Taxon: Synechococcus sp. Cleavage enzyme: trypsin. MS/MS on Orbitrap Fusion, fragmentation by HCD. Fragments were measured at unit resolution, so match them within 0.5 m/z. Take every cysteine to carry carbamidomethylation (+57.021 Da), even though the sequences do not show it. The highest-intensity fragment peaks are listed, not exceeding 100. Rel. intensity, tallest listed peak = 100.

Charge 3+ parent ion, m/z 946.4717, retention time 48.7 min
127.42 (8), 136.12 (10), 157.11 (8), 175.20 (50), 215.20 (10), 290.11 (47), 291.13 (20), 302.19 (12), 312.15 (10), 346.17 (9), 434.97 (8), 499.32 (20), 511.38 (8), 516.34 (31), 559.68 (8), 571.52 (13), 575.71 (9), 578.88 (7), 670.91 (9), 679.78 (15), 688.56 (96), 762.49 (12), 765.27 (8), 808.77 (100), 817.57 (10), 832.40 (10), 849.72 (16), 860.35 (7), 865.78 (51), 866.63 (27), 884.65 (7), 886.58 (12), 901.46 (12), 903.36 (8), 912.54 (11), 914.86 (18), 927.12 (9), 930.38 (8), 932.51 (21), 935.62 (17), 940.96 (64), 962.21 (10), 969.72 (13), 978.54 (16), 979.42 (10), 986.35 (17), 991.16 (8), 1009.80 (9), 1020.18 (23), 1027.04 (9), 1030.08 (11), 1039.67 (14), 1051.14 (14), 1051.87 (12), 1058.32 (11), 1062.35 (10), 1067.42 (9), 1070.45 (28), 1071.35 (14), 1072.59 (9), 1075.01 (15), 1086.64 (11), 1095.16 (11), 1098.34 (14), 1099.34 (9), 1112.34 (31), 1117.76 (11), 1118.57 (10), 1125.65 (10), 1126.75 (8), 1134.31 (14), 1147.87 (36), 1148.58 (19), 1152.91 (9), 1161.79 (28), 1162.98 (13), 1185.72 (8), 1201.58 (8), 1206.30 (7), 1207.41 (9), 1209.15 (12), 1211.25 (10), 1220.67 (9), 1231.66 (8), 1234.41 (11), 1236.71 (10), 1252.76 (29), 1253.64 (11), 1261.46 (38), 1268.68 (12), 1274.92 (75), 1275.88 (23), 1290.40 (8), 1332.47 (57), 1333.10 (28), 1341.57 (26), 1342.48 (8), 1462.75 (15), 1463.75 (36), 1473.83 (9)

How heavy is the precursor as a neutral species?
The calculation (m/z − 1.00728) × 3 returns 2836.393 Da.

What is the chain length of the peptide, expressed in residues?
Peptide length = 24 residues.

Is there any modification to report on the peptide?
None.

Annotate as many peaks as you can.
y1+ +R: 175.20
y2+ +D: 290.11
y4+ +PE: 516.34
y6+ +FV: 762.49
y8+ +ES: 978.54
y11++ +QLR: 688.56
y15++: 912.54
y18++ +TTL: 1070.45
y19++ +Q: 1134.31
y20+++ +R: 808.77
y22+++ +GD: 865.78
b5+: 571.52
b8+ +QTT: 901.46
b13+: 1462.75
b16++ +QLR: 930.38
b19++ +ESF: 1112.34
b20++ +V: 1161.79
b22++ +PE: 1274.92
b23++ +D: 1332.47
y1-H2O+: 157.11
y7-NH3+: 832.40
a2+: 215.20
precursor-H2O+++: 940.96
Imm-Y: 136.12
y8+ 13C: 979.42

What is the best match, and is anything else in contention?
1) LEGDRQTTLGYIDQLRESFVPEDR | firm, 99%

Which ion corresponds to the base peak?
Peak at m/z 808.77, assigned y20+++: the last 20 residues (RQTTLGYIDQLRESFVPEDR), charge 3+.

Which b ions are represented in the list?
b5, b8, b13, b16, b19, b20, b22 and b23.